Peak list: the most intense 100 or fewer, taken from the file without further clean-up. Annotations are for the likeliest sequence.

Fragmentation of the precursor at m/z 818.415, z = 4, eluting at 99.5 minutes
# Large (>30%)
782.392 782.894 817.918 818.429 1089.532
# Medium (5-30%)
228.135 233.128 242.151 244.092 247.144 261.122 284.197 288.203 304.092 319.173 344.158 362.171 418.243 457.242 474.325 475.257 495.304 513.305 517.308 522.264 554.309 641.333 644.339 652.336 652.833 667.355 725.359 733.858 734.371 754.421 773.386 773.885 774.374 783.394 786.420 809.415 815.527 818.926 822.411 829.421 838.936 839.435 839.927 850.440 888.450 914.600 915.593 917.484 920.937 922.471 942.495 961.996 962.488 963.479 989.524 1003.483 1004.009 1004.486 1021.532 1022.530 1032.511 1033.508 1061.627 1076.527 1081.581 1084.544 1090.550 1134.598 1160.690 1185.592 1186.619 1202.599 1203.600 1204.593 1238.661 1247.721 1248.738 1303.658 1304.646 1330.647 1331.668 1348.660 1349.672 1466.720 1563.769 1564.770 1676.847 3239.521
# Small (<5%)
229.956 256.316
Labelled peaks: 288.203 is y2 | 554.309 is y4 | 641.333 is y5 | 754.421 is y6 | 917.484 is y7 | 1032.511 is y8 | 1089.532 is y9 | 1202.599 is y10 | 1303.658 is y11 | 652.336 is y11++ | 1466.720 is y12 | 733.858 is y12++ | 1563.769 is y13 | 782.392 is y13++ | 1676.847 is y14 | 838.936 is y14++ | 961.996 is y16++ | 242.151 is b3 | 513.305 is b6 | 644.339 is b7 | 829.421 is b9 | 942.495 is b10 | 1185.592 is b13 | 1348.660 is b14 | 725.359 is y12-NH3++ | 773.386 is y13-H2O++ | 1330.647 is b14-H2O | 233.128 is internal PY-CO | 244.092 is internal ADG | 247.144 is internal FV | 261.122 is internal PY | 344.158 is internal PYT-H2O | 362.171 is internal PYT | 475.257 is internal LPYT | 652.833 is y11++ M+1 | 773.885 is y13-H2O++ M+1 | 782.894 is y13++ M+1 | 783.394 is y13++ M+2 | 839.435 is y14++ M+1 | 1033.508 is y8 M+1 | 1203.600 is y10 M+1 | 1204.593 is y10 M+2 | 1349.672 is b14 M+1 | 1564.770 is y13 M+1
Candidate: LGASALMQGLADGYFVLPYTIGDYLSHEIR 0.99
Monoisotopic mass: 3269.6431 Da
Share of listed intensity explained: 52%
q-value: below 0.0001
Protein: succinate dehydrogenase (sdhA, A0A223V3X2)
Location: 465-494
Precursor neutral mass: 3269.631 Da
Residues whose order the peaks leave open: L1-A3, S4-L6, Q8-G9, A11-G13, F15-V16, H27-E28, I29-R30

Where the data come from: Taxonomy: Maribacter sp. MAR_2009_72. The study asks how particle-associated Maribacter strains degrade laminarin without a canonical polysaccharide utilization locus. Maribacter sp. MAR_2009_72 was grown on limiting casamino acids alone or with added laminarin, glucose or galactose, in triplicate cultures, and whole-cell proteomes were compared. The sample: strain: MAR_2009_72 (DSM 29384); material: cells; medium: HaHa_100V with 0.3 g/L casamino acids; treatment: galactose; dose: 2 g/L; time: harvest at OD600 0.25. Proteins were subjected to digestion with trypsin. The spectra come from Q Exactive HF, and fragmentation was by HCD.